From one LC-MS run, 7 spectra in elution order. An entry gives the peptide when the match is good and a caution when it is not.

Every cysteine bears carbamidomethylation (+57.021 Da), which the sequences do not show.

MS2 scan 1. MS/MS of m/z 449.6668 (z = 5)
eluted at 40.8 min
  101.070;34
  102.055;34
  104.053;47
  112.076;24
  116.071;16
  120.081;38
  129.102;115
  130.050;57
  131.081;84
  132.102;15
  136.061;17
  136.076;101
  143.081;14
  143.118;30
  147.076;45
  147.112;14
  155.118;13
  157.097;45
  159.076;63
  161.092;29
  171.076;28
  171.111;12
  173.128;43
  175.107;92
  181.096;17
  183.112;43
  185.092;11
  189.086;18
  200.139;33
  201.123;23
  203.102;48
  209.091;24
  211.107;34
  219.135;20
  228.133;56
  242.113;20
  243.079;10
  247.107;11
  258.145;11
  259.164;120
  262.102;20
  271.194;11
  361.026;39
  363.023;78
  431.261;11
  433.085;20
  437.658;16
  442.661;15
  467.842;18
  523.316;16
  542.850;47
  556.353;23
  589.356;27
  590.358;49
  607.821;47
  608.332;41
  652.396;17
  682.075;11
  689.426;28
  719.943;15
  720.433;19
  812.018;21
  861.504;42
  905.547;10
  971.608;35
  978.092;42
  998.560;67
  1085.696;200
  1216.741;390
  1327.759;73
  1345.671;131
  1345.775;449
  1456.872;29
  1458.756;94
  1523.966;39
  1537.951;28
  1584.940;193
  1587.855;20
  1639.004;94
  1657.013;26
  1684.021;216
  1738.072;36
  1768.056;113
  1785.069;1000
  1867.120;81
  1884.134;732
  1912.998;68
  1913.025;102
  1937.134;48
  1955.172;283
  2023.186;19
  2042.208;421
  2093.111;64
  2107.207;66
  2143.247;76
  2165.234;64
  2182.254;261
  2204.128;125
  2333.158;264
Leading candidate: TTSAVTVKSAIRRLKELKDQ
ID confidence: high, 99%
Modified residues: none | Cleavages seen: 9 of 19 | Source protein: Large ribosomal subunit protein eL43 (Rpl37a, P61514) | Location: 73-92 | Observed mass: 2243.298 Da
Peak labels: immonium Q (101.070), immonium E (102.055), y1-NH3 (130.050), int. SA-CO (131.081), int. AV-CO (143.118), y1 (147.076), int. SA (159.076), int. TS-CO (161.092), int. TS-H2O (171.076), int. AV (171.111), int. VT-CO (173.128), a2 (175.107), int. VT-H2O (183.112), b2-H2O (185.092), int. TS (189.086), int. VT (201.123), b2 (203.102), int. KE (258.145), y2 (262.102), y17+++ (652.396), y17++ (978.092), y13 (1584.940), y14 (1684.021), y15-NH3 (1768.056), y15 (1785.069), y16-NH3 (1867.120), y16 (1884.134), y17 (1955.172), y18 (2042.208), y19 (2143.247)

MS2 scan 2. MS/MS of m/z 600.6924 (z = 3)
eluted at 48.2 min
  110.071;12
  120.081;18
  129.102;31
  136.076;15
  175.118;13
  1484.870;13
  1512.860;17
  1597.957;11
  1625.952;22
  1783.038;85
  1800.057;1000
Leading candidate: [Acetyl]-SMLRLQKRLASSVLR
ID confidence: low, 60%
Other possibilities: another sequence or form (low, 40%)
Observed mass: 1799.055 Da
Peak labels: y1 (175.118), a13 (1484.870), b13 (1512.860), a14 (1597.957), b14 (1625.952), precursor (1800.057)

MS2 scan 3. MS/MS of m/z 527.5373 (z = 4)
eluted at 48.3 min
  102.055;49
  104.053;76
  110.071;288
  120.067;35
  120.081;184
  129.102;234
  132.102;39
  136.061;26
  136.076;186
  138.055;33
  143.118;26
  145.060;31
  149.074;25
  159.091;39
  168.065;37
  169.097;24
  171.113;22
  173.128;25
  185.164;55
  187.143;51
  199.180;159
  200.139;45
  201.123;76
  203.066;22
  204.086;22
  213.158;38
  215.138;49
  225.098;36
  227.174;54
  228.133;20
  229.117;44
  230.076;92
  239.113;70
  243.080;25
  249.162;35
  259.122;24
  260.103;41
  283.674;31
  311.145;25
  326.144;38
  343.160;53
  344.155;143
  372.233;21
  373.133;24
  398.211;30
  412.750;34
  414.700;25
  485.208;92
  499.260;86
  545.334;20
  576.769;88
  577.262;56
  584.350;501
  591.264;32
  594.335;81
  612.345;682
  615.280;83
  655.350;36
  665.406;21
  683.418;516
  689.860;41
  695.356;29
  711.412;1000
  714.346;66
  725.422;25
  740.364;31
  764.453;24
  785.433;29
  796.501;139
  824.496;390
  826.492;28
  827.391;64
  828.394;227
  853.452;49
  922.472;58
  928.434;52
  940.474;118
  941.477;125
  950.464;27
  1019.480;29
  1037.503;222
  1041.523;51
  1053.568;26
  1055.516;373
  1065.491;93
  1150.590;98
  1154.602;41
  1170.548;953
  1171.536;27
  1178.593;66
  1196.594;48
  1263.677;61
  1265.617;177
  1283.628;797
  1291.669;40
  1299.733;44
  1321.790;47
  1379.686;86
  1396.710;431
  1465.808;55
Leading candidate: SGPRTLVLLDNLNVRDTHS
ID confidence: high, 99%
Modified residues: none | Cleavages seen: 13 of 18 | Source protein: Dolichyl-diphosphooligosaccharide--protein glycosyltransferase 48 kDa subunit (Ddost, O54734) | Location: 28-46 | Observed mass: 2106.120 Da
Peak labels: immonium H (110.071), b2 (145.060), int. LV-CO (185.164), int. TL-CO (187.143), int. LL-CO (199.180), int. NL-CO (200.139), int. LD-CO (201.123), int. LV (213.158), int. TL (215.138), y2-H2O (225.098), int. LL (227.174), int. NL (228.133), int. LD (229.117), int. DN (230.076), int. TH (239.113), y3-H2O (326.144), int. LDN (343.160), y3 (344.155), b4 (398.211), b8++ (412.750), y7++ (414.700), b5 (499.260), y10-H2O++ (576.769), y10-NH3++ (577.262), a6 (584.350), b6-H2O (594.335), b6 (612.345), y5 (615.280), a7 (683.418), y12-H2O++ (689.860), b7 (711.412), y6 (714.346), a8 (796.501), b8 (824.496), y7 (828.394), y8 (941.477), y9-H2O (1037.503), y9 (1055.516), y10 (1170.548), y11-H2O (1265.617), y11 (1283.628), y12-NH3 (1379.686), y12 (1396.710)

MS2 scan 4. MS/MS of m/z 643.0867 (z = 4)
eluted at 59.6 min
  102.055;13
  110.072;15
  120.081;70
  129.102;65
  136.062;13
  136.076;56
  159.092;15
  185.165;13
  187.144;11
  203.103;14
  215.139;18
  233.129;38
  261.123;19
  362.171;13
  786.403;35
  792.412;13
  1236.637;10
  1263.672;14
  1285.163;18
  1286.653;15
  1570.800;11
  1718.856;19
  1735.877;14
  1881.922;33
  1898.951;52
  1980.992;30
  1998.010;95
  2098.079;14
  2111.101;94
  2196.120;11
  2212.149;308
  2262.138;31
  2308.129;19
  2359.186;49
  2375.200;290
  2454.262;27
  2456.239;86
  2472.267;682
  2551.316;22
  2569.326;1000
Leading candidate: PPYTIVYFPVRGRCEAMRMLL
ID confidence: fairly high, 90%
Modified residues: only the fixed ones | Cleavages seen: 7 of 20 | Source protein: Glutathione S-transferase P 1 (Gstp1, P19157) | Location: 2-22 | Observed mass: 2568.318 Da
Peak labels: immonium E (102.055), immonium F (120.081), immonium Y (136.076), int. TI-CO (187.144), int. TI (215.139), int. PY-CO (233.129), int. PY (261.123), int. PYT (362.171), y13-NH3++ (786.403), y19+++ (792.412), y20++ (1236.637), precursor++ (1285.163), y13-H2O (1570.800), y14-NH3 (1718.856), y14 (1735.877), y15-NH3 (1881.922), y15 (1898.951), y16-NH3 (1980.992), y16 (1998.010), y17 (2111.101), y18 (2212.149), b19-NH3 (2308.129), y19 (2375.200), y20-H2O (2454.262), y20 (2472.267), precursor (2569.326)

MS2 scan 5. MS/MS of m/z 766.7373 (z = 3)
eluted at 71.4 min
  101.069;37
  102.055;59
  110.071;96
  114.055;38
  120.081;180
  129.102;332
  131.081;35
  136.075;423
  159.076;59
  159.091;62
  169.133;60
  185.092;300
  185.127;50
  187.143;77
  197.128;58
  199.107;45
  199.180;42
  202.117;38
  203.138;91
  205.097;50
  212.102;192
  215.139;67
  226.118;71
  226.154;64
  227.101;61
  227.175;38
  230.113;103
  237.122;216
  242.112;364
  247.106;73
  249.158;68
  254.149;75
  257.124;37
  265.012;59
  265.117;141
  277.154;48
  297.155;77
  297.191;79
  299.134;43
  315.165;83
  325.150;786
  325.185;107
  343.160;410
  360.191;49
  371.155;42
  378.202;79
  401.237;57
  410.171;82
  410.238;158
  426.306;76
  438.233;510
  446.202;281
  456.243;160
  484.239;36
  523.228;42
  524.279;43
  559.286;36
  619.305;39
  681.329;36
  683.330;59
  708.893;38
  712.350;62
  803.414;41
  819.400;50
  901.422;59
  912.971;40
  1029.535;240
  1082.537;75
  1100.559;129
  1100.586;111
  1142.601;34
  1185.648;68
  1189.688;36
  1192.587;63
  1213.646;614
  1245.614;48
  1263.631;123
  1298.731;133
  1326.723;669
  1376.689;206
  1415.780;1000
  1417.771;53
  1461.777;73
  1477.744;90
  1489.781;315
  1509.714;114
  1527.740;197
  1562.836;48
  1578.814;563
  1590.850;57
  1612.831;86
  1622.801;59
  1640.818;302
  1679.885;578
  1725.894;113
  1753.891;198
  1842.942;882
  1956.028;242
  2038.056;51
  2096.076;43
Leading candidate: [Acetyl]-AAGTLYTYPENWRAFKALIA
ID confidence: high, 99%
Modified residues: acetylation on the N-terminus | Cleavages seen: 9 of 19 | Source protein: Elongation factor 1-gamma (Eef1g, Q9D8N0) | Location: 2-21 | Observed mass: 2297.190 Da
Peak labels: immonium E (102.055), b1 (114.055), immonium F (120.081), int. GT-CO (131.081), immonium Y (136.075), int. GT (159.076), immonium W (159.091), b2 (185.092), y2-H2O (185.127), int. TL-CO (187.143), int. TL-H2O (197.128), int. PE-CO (199.107), int. LI-CO (199.180), y2 (203.138), int. AGT-H2O (212.102), int. TL (215.139), int. PE (227.101), int. LI (227.175), int. AGT (230.113), int. YT-CO (237.122), b3 (242.112), int. YT-H2O (247.106), int. LY-CO (249.158), int. YT (265.117), int. LY (277.154), a4 (315.165), b4-H2O (325.150), b4 (343.160), int. TLY-H2O (360.191), int. TLY (378.202), int. KALI (426.306), b5-H2O (438.233), b5 (456.243), b6 (619.305), y15-H2O++ (912.971), y10 (1189.688), y12 (1415.780), y14 (1679.885), y15 (1842.942), y16 (1956.028), b18 (2096.076)

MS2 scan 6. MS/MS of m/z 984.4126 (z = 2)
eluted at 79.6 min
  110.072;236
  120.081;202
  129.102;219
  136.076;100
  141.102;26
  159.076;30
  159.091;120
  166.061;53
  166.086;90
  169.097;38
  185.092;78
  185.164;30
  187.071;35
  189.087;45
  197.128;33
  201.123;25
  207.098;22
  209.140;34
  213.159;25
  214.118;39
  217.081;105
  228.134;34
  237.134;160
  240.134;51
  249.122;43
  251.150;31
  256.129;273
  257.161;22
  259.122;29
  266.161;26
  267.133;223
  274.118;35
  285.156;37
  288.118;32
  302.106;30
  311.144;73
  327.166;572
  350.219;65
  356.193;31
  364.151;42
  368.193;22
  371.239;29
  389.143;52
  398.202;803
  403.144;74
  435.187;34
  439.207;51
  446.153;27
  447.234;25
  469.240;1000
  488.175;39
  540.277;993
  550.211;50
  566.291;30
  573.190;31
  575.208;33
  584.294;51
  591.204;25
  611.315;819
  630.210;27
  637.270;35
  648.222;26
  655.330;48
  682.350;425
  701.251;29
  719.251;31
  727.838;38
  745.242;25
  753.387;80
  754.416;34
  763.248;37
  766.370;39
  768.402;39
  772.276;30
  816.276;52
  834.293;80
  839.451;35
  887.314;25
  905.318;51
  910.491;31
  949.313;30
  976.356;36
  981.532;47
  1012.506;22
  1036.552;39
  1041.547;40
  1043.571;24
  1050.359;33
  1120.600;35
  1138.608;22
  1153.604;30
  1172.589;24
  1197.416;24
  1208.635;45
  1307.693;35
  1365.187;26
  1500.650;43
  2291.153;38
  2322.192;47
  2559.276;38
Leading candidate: [Acetyl]-AAAAAAAAAAGDSDSWDADTF
ID confidence: high, 99%
Modified residues: acetylation on the N-terminus | Cleavages seen: 11 of 20 | Observed mass: 1966.811 Da
Peak labels: immonium F (120.081), int. DA-CO (159.076), immonium W (159.091), y1 (166.086), b2 (185.092), int. DA (187.071), int. DT-CO (189.087), int. AAA (214.118), int. DT (217.081), a3 (228.134), y2-H2O (249.122), b3 (256.129), y2 (267.133), int. SW (274.118), int. AAAA (285.156), int. ADT (288.118), b4 (327.166), y3-H2O (364.151), int. DSW (389.143), b5 (398.202), int. DADT (403.144), y4-H2O (435.187), b6 (469.240), int. WDAD (488.175), b7 (540.277), y5-H2O (550.211), b8 (611.315), b9 (682.350), b10 (753.387)

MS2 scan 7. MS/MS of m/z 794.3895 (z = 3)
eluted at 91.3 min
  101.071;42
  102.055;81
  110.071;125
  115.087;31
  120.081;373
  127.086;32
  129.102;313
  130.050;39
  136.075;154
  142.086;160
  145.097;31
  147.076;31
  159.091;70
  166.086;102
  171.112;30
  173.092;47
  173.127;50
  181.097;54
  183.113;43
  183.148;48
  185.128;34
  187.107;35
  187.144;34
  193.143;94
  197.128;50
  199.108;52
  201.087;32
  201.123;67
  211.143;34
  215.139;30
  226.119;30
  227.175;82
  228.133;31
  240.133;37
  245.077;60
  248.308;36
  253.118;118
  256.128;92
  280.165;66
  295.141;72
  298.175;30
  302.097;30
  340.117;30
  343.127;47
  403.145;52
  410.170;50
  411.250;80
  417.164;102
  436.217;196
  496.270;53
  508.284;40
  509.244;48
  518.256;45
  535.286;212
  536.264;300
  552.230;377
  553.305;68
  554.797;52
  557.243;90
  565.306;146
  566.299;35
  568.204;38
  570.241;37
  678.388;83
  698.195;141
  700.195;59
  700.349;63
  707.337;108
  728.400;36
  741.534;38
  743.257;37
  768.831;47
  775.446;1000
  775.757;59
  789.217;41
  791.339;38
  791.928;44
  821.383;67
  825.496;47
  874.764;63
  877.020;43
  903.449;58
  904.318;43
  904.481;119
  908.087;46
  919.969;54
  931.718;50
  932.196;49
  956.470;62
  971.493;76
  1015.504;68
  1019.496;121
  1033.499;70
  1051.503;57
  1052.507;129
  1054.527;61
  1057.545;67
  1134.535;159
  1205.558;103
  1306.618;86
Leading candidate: [Acetyl]-VNPTVFFDITADDEPLGRVSF
ID confidence: fairly high, 90%
Modified residues: acetylation on the N-terminus | Cleavages seen: 15 of 20 | Source protein: Peptidyl-prolyl cis-trans isomerase A (Ppia, P17742) | Location: 2-22 | Observed mass: 2380.147 Da
Peak labels: immonium E (102.055), immonium F (120.081), b1 (142.086), int. TA-CO (145.097), y1 (166.086), int. LG (171.112), int. TA (173.092), int. TV-CO (173.127), int. PT-H2O (181.097), int. TV-H2O (183.113), int. PL-CO (183.148), int. VS (187.107), int. IT-CO (187.144), int. IT-H2O (197.128), int. PT (199.108), int. TV (201.123), int. PL (211.143), int. IT (215.139), a2 (228.133), int. DE (245.077), y2 (253.118), b2 (256.128), int. PTV-H2O (280.165), int. FF (295.141), int. PTV (298.175), int. ADD (302.097), int. TADD (403.145), int. FFD (410.170), b4-H2O (436.217), y4 (508.284), b5-H2O (535.286), b5-NH3 (536.264), b5 (553.305), y5 (565.306), y6 (678.388), int. PTVFFD (707.337), y7 (775.446), y8 (904.481), b18++ (1015.504), y9 (1019.496), y19-H2O++ (1054.527), b9-H2O (1057.545), y10 (1134.535), y11 (1205.558), y12 (1306.618)

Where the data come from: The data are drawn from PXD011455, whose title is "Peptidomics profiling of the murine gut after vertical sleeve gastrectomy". The sample is from Mus musculus. The study asks whether raised plasma GLP-1 and PYY after bariatric surgery come from changes in gut hormone production. Peptides were profiled in stomach, intestinal regions and pancreas of mice after vertical sleeve gastrectomy or sham surgery. Conditions of this sample: extract: 80% acetonitrile supernatant, HLB solid phase extraction, reduced and alkylated peptides. Undigested sample; no protease applied. Data were collected on Q Exactive.